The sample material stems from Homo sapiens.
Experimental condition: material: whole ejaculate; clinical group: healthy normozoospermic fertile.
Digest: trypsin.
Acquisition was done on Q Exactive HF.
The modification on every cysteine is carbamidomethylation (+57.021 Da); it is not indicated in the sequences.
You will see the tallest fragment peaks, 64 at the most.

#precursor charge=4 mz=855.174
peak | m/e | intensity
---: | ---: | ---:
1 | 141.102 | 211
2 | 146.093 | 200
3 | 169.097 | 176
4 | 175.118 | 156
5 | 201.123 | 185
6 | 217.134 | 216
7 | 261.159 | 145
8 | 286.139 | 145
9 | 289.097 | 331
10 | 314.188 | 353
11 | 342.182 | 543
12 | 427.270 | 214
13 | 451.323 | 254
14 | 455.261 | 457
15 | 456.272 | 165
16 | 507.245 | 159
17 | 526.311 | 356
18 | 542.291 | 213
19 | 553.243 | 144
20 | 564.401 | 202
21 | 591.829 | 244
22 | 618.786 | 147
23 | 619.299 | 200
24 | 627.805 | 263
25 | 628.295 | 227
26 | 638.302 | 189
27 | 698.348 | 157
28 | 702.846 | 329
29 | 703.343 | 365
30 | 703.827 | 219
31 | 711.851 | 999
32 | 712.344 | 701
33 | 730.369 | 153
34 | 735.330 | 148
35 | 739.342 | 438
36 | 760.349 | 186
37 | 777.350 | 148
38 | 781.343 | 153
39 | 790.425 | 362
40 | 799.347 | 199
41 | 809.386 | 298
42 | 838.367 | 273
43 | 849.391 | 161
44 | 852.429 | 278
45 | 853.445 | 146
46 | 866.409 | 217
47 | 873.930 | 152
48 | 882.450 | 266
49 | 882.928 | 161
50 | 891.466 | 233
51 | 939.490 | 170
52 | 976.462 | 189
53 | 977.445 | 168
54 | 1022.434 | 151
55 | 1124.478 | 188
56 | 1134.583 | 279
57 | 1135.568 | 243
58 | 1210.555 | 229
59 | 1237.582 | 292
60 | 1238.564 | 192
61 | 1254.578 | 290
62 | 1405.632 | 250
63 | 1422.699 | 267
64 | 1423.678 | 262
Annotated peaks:
* 141.102 = internal-PA-CO
* 169.097 = internal-PA
* 286.139 = y3-NH3
* 289.097 = b2
* 342.182 = internal-PPF
* 618.786 = b11-H2O^2
* 619.299 = b11-NH3^2
* 627.805 = b11^2
* 638.302 = y6-NH3
* 702.846 = b13-H2O^2
* 703.343 = b13-NH3^2
* 711.851 = b13^2
* 712.344 = y7
* 781.343 = b6-H2O
* 799.347 = b6
* 809.386 = y8
* 849.391 = y9-NH3
* 866.409 = y9
* 873.930 = b16-NH3^2
* 882.450 = b16^2
* 976.462 = y10-H2O
* 977.445 = y10-NH3
* 1124.478 = b10-NH3
* 1210.555 = y12
* 1237.582 = b11-NH3
* 1254.578 = b11
* 1405.632 = b13-NH3
* 1422.699 = b13
Assignment: QCPLYHPSSALPAPPFIAFITDQGPGHQSNVA
Confidence: 90%
Close rivals: nothing close
Modifications: only the fixed ones
Intensity explained: 49%
Bonds covered: 9 of 31
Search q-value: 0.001
Taxon: Homo sapiens
Neutral mass: 3416.667 Da